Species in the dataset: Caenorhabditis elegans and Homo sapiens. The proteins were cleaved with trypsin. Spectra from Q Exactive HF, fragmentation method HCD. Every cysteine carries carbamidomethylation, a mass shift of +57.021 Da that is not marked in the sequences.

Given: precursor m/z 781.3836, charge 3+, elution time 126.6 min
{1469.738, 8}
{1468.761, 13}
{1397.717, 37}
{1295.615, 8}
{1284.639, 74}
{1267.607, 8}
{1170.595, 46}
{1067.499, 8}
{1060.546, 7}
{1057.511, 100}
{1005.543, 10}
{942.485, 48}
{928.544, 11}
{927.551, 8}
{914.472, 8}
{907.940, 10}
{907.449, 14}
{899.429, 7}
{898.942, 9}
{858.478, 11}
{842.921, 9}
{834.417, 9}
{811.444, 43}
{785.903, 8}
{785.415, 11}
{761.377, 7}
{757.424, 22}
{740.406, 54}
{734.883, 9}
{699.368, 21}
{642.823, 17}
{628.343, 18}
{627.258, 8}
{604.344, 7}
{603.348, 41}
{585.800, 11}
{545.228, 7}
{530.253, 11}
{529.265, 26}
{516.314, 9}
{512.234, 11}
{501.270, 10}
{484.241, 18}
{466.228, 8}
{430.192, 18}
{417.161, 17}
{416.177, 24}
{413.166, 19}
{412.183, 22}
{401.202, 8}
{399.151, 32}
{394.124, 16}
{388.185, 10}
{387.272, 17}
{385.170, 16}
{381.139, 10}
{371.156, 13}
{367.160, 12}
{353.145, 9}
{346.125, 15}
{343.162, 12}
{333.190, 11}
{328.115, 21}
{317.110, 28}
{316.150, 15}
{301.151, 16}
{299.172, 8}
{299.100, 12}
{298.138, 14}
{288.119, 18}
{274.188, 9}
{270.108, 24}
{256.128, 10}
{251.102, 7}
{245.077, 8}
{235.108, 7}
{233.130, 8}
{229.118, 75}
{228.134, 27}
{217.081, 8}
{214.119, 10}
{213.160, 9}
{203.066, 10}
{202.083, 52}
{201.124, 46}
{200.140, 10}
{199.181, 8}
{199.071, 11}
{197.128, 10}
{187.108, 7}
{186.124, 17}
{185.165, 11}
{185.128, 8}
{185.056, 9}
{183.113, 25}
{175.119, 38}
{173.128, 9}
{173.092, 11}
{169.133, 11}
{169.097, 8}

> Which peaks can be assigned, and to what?
175.119	y1
274.188	y2
387.272	y3
516.314	y4
603.348	y5
740.406	y6
811.444	y7
942.485	y8
1057.511	y9
1170.595	y10
585.800	y10^2
1284.639	y11
642.823	y11^2
1397.717	y12
699.368	y12^2
1468.761	y13
734.883	y13^2
842.921	y15^2
907.449	y16^2
229.118	b2
316.150	b3
430.192	b4
529.265	b5
298.138	b3-18
412.183	b4-18
413.166	b4-17
512.234	b5-17
1267.607	b12-18
201.124	a2
501.270	a5
173.092	internal-TA
185.056	internal-DS-18
185.128	internal-AL
185.165	internal-LV-28
186.124	internal-NV-28
199.071	internal-DT-18
200.140	internal-LN-28
202.083	internal-SN
203.066	internal-DS
213.160	internal-LV
214.119	internal-NV
217.081	internal-DT
228.134	internal-LN
245.077	internal-ED
270.108	internal-DTA-18
288.119	internal-DTA
299.100	internal-DSN-18
299.172	internal-ALN
301.151	internal-SNV
317.110	internal-DSN
328.115	internal-EDT-18
343.162	internal-NVE
346.125	internal-EDT
401.202	internal-DTAL
416.177	internal-DSNV
417.161	internal-EDTA

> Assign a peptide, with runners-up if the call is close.
IDSNVEDTALNIDMAHSELVR, probability 0.99

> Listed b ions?
b2, b3, b4 and b5.

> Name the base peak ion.
m/z 1057.511 corresponds to y9, i.e. the last 9 residues (DMAHSELVR), charge 1+.

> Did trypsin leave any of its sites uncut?
Missed cleavages: none.

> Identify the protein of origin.
Putative syntaxin-5 (syx-5, Q20797, Caenorhabditis elegans), residues 362 to 382.